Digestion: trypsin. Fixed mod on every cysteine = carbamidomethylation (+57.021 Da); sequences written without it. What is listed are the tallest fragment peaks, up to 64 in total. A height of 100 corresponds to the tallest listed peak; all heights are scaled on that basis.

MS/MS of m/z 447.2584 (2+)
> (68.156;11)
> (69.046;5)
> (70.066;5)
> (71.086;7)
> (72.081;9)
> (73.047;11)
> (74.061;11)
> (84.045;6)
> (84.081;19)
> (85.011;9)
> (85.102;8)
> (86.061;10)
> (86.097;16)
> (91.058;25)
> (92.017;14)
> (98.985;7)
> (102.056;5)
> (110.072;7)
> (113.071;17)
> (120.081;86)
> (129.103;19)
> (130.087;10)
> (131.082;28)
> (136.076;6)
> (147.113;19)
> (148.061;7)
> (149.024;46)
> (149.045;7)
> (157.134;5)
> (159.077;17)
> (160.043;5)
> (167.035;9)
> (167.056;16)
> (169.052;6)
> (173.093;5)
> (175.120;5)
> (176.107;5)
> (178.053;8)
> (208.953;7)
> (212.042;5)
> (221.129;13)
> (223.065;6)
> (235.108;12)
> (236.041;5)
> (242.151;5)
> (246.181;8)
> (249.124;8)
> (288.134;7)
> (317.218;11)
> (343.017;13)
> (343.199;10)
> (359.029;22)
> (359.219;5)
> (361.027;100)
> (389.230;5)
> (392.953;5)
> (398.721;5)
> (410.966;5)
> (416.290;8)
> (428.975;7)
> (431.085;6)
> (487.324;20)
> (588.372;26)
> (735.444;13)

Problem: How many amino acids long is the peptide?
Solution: Residue count: 9.

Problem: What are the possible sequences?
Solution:
1) GTFTAVAVK	0.99

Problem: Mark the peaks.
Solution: 147.113 [y1], 246.181 [y2], 317.218 [y3], 416.290 [y4], 487.324 [y5], 588.372 [y6], 735.444 [y7], 159.077 [b2], 129.103 [y1-H2O], 130.087 [y1-NH3], 359.219 [y7-H2O^2], 288.134 [b3-H2O], 131.082 [a2], 242.151 [AVA internal], 343.199 [TAVA internal], 72.081 [immonium V], 74.061 [immonium T], 84.081 [immonium K-NH3], 120.081 [immonium F]

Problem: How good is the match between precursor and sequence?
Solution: From the calculated m/z, 447.2582, an error of +0.5 ppm follows.

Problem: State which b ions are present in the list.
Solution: b2.

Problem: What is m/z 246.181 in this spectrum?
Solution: m/z 246.181: y2, the last 2 residues (VK), charge 1+.

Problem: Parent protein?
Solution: Chaperonin GroEL (groEL, Q08854), residues 268 to 276 (other genes whose proteins hold it: 5).